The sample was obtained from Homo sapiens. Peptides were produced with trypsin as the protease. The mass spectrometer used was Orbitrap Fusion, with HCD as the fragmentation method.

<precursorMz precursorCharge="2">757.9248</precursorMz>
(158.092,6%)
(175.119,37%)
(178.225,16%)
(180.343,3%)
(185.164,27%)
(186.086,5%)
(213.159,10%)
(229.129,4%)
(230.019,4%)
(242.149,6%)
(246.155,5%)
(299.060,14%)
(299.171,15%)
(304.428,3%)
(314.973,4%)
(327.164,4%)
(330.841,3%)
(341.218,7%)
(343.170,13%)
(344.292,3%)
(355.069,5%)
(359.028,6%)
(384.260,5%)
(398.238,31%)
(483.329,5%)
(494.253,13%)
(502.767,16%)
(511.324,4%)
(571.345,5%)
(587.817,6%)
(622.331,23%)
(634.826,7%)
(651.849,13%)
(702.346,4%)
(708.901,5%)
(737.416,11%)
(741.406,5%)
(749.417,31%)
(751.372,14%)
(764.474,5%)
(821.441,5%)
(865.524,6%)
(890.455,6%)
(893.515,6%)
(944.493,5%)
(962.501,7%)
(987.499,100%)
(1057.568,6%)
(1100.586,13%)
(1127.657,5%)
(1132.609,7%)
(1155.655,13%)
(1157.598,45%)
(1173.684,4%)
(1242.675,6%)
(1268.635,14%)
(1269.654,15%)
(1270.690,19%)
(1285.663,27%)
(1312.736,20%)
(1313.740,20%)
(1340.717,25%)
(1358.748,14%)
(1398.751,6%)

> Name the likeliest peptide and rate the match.
VLQGLPREYVNAR, confident

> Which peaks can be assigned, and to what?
[(158.092, "y1-17"), (175.119, "y1"), (185.164, "a2"), (186.086, "internal-QG"), (213.159, "b2"), (229.129, "y2-17"), (242.149, "internal-LQ"), (246.155, "y2"), (299.171, "internal-LQG"), (341.218, "b3"), (343.170, "y3-17"), (398.238, "b4"), (483.329, "a5"), (494.253, "y8-17^2"), (502.767, "y8^2"), (511.324, "b5"), (587.817, "y10^2"), (622.331, "y5"), (651.849, "y11^2"), (749.417, "prec-17^2"), (751.372, "y6"), (764.474, "b7"), (865.524, "a8"), (890.455, "y7-17"), (893.515, "b8"), (987.499, "y8-17"), (1100.586, "y9-17"), (1127.657, "a10"), (1155.655, "b10"), (1157.598, "y10-17"), (1285.663, "y11-17"), (1312.736, "a12"), (1313.740, "a12+i"), (1340.717, "b12"), (1398.751, "y12-17")]